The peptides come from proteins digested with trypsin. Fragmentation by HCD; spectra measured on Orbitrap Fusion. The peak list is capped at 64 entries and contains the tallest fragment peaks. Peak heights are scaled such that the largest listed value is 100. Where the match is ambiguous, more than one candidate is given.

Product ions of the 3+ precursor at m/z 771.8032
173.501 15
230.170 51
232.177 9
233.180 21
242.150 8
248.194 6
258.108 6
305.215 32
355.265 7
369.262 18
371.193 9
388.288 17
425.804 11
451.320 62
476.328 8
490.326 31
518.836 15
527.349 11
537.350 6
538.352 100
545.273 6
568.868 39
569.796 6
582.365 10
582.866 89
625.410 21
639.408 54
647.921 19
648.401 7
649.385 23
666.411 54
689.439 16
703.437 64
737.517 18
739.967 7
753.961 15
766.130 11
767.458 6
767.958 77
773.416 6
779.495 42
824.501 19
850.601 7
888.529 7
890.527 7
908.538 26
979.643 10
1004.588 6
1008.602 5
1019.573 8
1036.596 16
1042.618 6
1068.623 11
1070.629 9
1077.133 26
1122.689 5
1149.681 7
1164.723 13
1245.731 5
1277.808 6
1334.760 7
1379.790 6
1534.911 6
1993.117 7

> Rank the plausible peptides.
[TMTpro]-K[TMTpro]LEGQLQELQSK[TMTpro]
Probability correct: 0.99

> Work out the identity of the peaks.
242.150 [internal QL]; 258.108 [internal QE]; 305.215 [whole tag]; 369.262 [b1++]; 371.193 [internal LQE]; 425.804 [b2++]; 451.320 [y1]; 490.326 [b3++]; 518.836 [b4++]; 538.352 [y2]; 582.866 [b5++]; 639.408 [b6++]; 648.401 [y3-H2O]; 649.385 [y3-NH3]; 666.411 [y3]; 703.437 [b7++]; 737.517 [b1]; 766.130 [p-NH3+++]; 767.958 [b8++]; 779.495 [y4]; 824.501 [b9++]; 850.601 [b2]; 888.529 [b10++]; 890.527 [y5-H2O]; 908.538 [y5]; 979.643 [b3]; 1019.573 [y6-NH3]; 1036.596 [y6]; 1149.681 [y7]; 1164.723 [b5]; 1277.808 [b6]; 1334.760 [y9]; 1534.911 [b8]